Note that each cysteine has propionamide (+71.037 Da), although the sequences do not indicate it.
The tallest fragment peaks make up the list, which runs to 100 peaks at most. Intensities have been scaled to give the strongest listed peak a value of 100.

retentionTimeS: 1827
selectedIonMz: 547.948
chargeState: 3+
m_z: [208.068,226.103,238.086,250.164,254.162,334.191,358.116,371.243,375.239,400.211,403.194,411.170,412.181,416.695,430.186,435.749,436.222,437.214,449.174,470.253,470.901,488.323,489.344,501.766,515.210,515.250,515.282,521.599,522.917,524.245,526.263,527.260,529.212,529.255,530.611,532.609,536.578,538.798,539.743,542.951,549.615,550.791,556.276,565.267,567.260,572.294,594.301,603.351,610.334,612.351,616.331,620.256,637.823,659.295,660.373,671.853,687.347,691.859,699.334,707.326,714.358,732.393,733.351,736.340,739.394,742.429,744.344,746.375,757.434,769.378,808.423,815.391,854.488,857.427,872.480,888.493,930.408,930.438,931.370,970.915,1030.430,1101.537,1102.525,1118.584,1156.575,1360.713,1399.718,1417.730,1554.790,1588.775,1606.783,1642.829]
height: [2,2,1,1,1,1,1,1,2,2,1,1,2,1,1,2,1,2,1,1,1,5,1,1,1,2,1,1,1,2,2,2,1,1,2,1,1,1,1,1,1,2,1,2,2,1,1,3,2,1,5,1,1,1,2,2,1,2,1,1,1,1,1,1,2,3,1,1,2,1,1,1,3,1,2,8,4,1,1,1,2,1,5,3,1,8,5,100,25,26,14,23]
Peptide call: SHGEITEERDILSR
Assignment confidence: 99%
Elemental formula: C67H112N22O26
Matched intensity: 52%
Cleavages seen: 9 of 13
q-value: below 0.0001
Source protein: Calcium-binding and coiled-coil domain-containing protein 1 (CALCOCO1, Q9P1Z2)
Residues: 208-221
Species: Homo sapiens
Precursor neutral mass: 1640.822 Da
Explained peaks: 375.239 y3, 411.170 b4, 435.749 y7-H2O++, 437.214 int. HGEI, 488.323 y4, 524.245 b5, 550.791 y9-H2O++, 603.351 y5, 616.331 y10++, 671.853 y11-H2O++, 736.340 b7-H2O, 742.429 y6-NH3, 769.378 y13-NH3++, 888.493 y7, 1101.537 y9-NH3, 1118.584 y9, 1360.713 y11, 1399.718 y12-H2O, 1417.730 y12, 1554.790 y13

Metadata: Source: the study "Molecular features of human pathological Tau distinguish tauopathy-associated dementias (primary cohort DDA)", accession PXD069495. This sample is of Homo sapiens origin. Experimental condition: material: cerebral cortex; clinical group: Alzheimer disease; extract: sarkosyl-insoluble fraction. Proteolysis was carried out with trypsin. Mass spectrometer: timsTOF Pro.